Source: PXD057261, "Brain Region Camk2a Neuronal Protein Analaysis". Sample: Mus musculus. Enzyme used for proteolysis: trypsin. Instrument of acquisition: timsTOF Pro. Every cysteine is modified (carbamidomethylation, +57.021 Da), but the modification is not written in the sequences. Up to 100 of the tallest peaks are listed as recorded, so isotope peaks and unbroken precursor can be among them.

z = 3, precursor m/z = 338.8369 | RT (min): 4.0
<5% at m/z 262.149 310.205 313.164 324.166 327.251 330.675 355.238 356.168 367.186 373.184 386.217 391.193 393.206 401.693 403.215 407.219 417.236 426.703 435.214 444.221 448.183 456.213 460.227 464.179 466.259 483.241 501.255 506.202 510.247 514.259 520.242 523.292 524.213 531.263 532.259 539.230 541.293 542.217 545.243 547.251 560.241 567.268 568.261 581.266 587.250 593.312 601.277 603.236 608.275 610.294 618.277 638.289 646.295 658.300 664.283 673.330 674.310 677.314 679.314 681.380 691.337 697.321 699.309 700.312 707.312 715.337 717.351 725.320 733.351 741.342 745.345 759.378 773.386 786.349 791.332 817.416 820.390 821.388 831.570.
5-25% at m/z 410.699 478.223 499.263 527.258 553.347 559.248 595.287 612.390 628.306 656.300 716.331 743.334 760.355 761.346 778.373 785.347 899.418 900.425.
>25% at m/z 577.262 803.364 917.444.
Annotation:
  262.15 y2 +SR
  391.19 y3 +E
  520.24 y4 +E
  577.26 y5 +G
  733.35 y6 +R
  367.19 y6^2
  820.39 y7 +S
  410.70 y7^2
  917.44 y8 +P
  373.18 y3-18
  559.25 y5-18
  560.24 y5-17
  715.34 y6-18
  716.33 y6-17
  803.36 y7-17
  401.69 y7-18^2
  899.42 y8-18
  527.26 internal PSRGE
  656.30 internal PSRGEE
  900.43 y8-18+i
Putative IDs:
1. PPSRGEESR (confidence 0.99)
Chemical formula: C40H67N15O16 | Precursor mass error: -0.1 ppm | Share of listed intensity explained: 54% | Backbone bonds with an ion: 7 of 8 | Protein match: RNA-binding protein FXR2 (Fxr2, Q9WVR4) | Location: 475-483 | Species: Mus musculus | Measured neutral mass: 1013.489 Da | Peptide ends: one end was not made by the enzyme | Order not shown by the fragments: S8-R9